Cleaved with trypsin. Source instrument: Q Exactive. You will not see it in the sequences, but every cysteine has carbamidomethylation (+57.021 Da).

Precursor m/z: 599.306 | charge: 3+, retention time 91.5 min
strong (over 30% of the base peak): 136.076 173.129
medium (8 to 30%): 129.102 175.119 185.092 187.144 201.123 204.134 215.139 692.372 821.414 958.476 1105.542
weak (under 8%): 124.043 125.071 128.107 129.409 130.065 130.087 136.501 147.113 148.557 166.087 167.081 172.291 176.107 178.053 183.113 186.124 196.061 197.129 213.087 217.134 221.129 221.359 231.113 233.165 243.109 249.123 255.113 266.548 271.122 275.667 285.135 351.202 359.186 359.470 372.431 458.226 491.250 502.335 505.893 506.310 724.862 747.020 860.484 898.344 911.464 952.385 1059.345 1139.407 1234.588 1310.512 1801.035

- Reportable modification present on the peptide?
  No, none.

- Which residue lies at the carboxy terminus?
  Arginine (R)

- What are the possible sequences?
  SLFTIEFHEGELAFR
Certainty: 99%

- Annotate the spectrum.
  173.129 -> a2, 175.119 -> y1, 183.113 -> b2-H2O, 187.144 -> internal TI-CO, 197.129 -> internal TI-H2O, 201.123 -> b2, 215.139 -> internal TI, 221.129 -> internal FT-CO, 231.113 -> internal FT-H2O, 249.123 -> internal FT, 285.135 -> internal FH, 491.250 -> internal FTIE, 506.310 -> y4, 692.372 -> y6, 724.862 -> y12^2, 821.414 -> y7, 958.476 -> y8, 1105.542 -> y9, 1234.588 -> y10

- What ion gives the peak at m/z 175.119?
  Ion: y1. m/z: 175.119. Corresponds to the last residue (R), charge 1+.

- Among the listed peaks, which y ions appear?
  y1, y4, y6, y7, y8, y9, y10 and y12.